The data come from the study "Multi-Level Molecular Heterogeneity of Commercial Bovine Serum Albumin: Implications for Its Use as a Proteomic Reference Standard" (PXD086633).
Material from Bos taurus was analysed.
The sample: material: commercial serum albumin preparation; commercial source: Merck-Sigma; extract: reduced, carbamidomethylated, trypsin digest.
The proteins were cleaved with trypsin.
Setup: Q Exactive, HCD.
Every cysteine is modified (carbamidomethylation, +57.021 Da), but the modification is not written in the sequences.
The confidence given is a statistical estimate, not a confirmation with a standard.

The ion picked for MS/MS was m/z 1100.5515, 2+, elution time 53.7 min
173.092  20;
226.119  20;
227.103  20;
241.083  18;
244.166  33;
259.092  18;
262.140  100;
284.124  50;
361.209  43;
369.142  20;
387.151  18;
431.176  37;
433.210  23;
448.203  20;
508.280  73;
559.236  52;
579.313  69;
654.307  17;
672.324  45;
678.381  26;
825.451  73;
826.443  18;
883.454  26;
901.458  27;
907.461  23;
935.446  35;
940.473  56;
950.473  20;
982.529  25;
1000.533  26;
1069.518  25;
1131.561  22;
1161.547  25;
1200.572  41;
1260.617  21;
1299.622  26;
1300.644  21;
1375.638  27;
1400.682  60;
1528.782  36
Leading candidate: ATEEQLKTVMEN[Deamidated]FVAFVDK
Reliability: secure
PTMs: deamidation on N12
Chemical formula: C98H154N22O33S
Precursor mass error: +5.2 ppm
Protein: Albumin (ALB, P02769)
Location: 562-580
Stretches of unproven order: A1-T2, D18-K19
Fragment ions:
b(2) 173.092
internal-EE-H2O 241.083
internal-EE 259.092
y(2) 262.140
b(3)-H2O 284.124
y(3) 361.209
internal-EEQ-H2O 369.142
internal-EEQ 387.151
b(4) 431.176
internal-N[Deamidated]FVA 433.210
y(4) 508.280
b(5) 559.236
y(5) 579.313
b(6)-H2O 654.307
b(6) 672.324
y(6) 678.381
y(7) 825.451
b(8)-H2O 883.454
b(8) 901.458
y(8) 940.473
b(9)-H2O 982.529
b(9) 1000.533
y(9) 1069.518
b(10) 1131.561
y(10) 1200.572
b(11) 1260.617
y(11) 1299.622
b(12) 1375.638
y(12) 1400.682
y(13) 1528.782